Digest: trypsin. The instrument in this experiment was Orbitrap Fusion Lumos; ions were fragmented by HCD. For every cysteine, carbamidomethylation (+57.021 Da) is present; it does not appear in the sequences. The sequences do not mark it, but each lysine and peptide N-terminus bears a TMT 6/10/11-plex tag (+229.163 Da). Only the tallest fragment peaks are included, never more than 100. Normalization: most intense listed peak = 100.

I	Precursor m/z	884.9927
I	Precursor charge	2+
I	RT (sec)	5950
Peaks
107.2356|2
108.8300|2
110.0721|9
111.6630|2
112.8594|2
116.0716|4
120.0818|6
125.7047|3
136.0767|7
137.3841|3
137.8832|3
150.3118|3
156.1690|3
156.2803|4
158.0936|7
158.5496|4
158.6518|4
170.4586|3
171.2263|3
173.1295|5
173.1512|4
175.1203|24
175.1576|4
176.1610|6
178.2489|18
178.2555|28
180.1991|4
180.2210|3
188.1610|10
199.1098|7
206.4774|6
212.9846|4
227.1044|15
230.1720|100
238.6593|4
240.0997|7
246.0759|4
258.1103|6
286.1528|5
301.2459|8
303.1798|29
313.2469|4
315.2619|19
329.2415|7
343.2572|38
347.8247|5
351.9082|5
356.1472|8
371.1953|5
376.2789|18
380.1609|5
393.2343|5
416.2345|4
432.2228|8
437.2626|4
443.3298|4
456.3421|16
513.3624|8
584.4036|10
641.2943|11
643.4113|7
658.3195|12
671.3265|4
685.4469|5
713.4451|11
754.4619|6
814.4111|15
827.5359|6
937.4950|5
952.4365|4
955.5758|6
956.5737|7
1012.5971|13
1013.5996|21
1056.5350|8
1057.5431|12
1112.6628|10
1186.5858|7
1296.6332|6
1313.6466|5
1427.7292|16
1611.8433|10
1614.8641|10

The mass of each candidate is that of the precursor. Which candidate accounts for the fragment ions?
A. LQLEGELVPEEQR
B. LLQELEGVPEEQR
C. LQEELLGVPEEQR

Candidate B, LLQELEGVPEEQR. b and y ions matched in the spectrum: 9 for A, 13 for B and 8 for C.

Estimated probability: 0.99
Matched peaks:
ion	m/z
y1-NH3	158.0936
y1	175.1203
tag ion	230.1720
y2-NH3	286.1528
y2	303.1798
a1	315.2619
b1	343.2572
internal PEE	356.1472
internal LQE	371.1953
y3	432.2228
b2	456.3421
b3	584.4036
y5-NH3	641.2943
y5	658.3195
a4	685.4469
b4	713.4451
y7	814.4111
b6	955.5758
b6 isotope	956.5737
b7	1012.5971
y9	1056.5350
y11	1313.6466